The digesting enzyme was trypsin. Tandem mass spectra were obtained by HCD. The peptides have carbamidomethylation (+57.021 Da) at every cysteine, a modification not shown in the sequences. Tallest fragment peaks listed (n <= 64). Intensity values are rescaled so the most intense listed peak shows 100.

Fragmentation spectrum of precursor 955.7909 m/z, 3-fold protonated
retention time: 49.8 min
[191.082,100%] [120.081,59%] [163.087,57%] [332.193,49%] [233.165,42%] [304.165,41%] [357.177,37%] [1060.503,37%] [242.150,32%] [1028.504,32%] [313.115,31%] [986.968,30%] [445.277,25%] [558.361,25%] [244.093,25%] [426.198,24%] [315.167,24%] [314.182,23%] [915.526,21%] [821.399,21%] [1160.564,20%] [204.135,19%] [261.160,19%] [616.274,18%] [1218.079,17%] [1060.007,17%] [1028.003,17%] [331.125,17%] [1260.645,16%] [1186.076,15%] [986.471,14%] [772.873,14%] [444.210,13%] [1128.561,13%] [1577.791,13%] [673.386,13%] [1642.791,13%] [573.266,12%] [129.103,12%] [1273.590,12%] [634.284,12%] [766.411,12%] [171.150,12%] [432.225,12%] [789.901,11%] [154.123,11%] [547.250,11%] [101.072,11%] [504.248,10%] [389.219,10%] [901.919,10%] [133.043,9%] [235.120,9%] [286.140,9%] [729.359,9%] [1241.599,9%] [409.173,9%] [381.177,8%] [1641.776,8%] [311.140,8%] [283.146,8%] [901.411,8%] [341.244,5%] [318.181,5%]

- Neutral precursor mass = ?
  M = (m/z − 1.00728) × 3 = 2864.351 Da.

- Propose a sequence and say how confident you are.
  [Carbamyl]-FIQDSIFGLCPHM[Oxidation]TEDNKDLIQGK
Certainty: high, 90%

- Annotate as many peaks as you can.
  204.135	y2
332.193	y3
445.277	y4
558.361	y5
673.386	y6
915.526	y8
1260.645	y11
772.873	y13²⁺
821.399	y14²⁺
901.411	y15²⁺
986.471	y17²⁺
1060.007	y18²⁺
191.082	b1
304.165	b2
432.225	b3
547.250	b4
634.284	b5
129.103	y1-H2O
314.182	y3-H2O
315.167	y3-NH3
1577.791	y14-CH4SO
1028.003	y18-CH4SO²⁺
616.274	b5-H2O
729.359	b6-H2O
163.087	a1
233.165	int(IF-CO)
235.120	int(PH)
242.150	int(IQ)
244.093	int(QD)
261.160	int(IF)
313.115	int(QDS-H2O)
318.181	int(IFG)
331.125	int(QDS)
357.177	int(IQD)
444.210	int(IQDS)
101.072	immonium Q
120.081	immonium F
133.043	immonium C(cam)
901.919	y15²⁺+i
986.968	y17²⁺+i
1028.504	y18-CH4SO²⁺+i
1060.503	y18²⁺+i

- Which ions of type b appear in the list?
  b1, b2, b3, b4 and b5.

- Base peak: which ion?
  The peak at m/z 191.082 is b1: the first residue (F), charge 1+.

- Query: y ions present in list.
  y2, y3, y4, y5, y6, y8, y11, y13, y14, y15, y17 and y18.

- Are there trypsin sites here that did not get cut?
  1 skipped, after K18.